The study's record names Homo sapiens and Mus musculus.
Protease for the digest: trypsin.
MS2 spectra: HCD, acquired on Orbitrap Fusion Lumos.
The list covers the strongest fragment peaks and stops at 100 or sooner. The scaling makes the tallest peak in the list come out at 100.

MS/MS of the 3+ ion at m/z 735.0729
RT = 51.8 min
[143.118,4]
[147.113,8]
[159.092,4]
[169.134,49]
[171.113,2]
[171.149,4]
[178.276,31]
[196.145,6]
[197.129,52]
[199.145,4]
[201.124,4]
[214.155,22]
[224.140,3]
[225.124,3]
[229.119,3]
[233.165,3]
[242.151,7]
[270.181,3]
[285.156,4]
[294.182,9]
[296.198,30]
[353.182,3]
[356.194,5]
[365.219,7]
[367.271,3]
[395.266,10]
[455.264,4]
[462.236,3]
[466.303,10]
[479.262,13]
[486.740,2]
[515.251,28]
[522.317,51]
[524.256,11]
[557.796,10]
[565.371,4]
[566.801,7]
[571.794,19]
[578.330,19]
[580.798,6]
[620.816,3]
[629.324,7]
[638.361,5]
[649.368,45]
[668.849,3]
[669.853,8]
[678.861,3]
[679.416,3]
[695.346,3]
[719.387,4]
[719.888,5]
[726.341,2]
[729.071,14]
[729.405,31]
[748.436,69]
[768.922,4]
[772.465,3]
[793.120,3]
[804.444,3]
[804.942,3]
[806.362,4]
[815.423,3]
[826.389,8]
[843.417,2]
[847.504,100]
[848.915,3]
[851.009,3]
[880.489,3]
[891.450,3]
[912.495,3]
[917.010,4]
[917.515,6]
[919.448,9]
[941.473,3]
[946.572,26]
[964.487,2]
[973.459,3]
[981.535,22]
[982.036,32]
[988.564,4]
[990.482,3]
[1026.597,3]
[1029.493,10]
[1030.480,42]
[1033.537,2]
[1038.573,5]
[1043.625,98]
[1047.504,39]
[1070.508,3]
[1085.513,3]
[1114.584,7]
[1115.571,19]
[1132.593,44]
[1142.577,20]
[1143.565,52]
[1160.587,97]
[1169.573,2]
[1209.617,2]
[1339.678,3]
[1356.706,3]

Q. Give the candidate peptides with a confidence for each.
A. QIENARMFGIPVVVAVNAFK
Match confidence: near certain
Lower-ranked matches: n/a

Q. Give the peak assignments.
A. 143.118 internal GI-CO, 147.113 y1, 169.134 internal PV-CO, 171.113 internal GI, 171.149 internal VV-CO, 197.129 internal PV, 199.145 internal VV, 214.155 a2, 224.140 b2-H2O, 225.124 b2-NH3, 242.151 b2, 270.181 internal VVA, 285.156 internal AVN, 294.182 y2, 296.198 internal PVV, 353.182 b3-H2O, 356.194 internal AVNA, 365.219 y3, 395.266 internal PVVV, 462.236 y4-NH3, 466.303 internal PVVVA, 479.262 y4, 486.740 b8-H2O 2+, 515.251 b9-H2O 2+, 522.317 y10 2+, 524.256 b9 2+, 565.371 internal PVVVAV, 571.794 b10-H2O 2+, 578.330 y5, 580.798 b10 2+, 620.816 b11-NH3 2+, 629.324 b11 2+, 649.368 y6, 669.853 b12-H2O 2+, 678.861 b12 2+, 695.346 b6-NH3, 719.387 b13-H2O 2+, 719.888 b13-H2O 2+ isotope, 729.071 precursor-H2O 3+, 729.405 precursor-NH3 3+, 748.436 y7, 768.922 b14-H2O 2+, 804.444 b15-H2O 2+, 804.942 b15-H2O 2+ isotope, 815.423 a7, 826.389 b7-NH3, 843.417 b7, 847.504 y8, 917.010 y17 2+, 917.515 y17 2+ isotope, 946.572 y9, 973.459 b8-NH3, 981.535 y18 2+, 982.036 y18 2+ isotope, 990.482 b8, 1026.597 y10-NH3, 1029.493 b9-H2O, 1030.480 b9-NH3, 1043.625 y10, 1047.504 b9, 1132.593 a10, 1142.577 b10-H2O, 1143.565 b10-NH3, 1160.587 b10, 1339.678 b12-NH3, 1356.706 b12

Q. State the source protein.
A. C-1-tetrahydrofolate synthase, cytoplasmic (MTHFD1, P11586, Homo sapiens), residues 741 to 760.

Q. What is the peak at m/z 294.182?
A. m/z 294.182 = y2; the last 2 residues (FK), charge 1+.